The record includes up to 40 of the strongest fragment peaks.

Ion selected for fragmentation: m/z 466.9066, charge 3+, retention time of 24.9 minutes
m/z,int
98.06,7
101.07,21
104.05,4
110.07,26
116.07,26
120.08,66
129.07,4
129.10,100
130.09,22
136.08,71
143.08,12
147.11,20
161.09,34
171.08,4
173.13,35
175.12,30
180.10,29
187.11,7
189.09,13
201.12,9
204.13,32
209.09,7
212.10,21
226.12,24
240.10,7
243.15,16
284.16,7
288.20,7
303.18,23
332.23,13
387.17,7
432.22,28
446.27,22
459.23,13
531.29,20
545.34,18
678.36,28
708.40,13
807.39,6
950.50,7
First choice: TSLM(+15.99)NQYVNK(+57.02)K
ID confidence: favoured
Other candidates: none close
Identified fragments: 101.07 -> imm(Q), 104.05 -> imm(M), 129.10 -> y1-18, 130.09 -> y1-17, 136.08 -> imm(Y), 147.11 -> y1, 161.09 -> a2, 171.08 -> b2-18, 189.09 -> b2, 284.16 -> b3-18, 332.23 -> y2, 446.27 -> y3, 545.34 -> y4, 708.40 -> y5, 950.50 -> y7

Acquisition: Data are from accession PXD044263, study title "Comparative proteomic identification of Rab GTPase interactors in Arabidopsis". The specimen is from Arabidopsis thaliana. Sample conditions: strain: Col-0; material: roots; treatment: naphthyl acetic acid; dose: 5 µM; time: 3 days after treatment (17 days growth); medium: 0.3x Murashige and Skoog, 1% sucrose, liquid; extract: anti-GFP co-immunoprecipitation of crosslinked microsomes. Proteolysis: trypsin. The mass spectrometer used for acquisition was Q Exactive.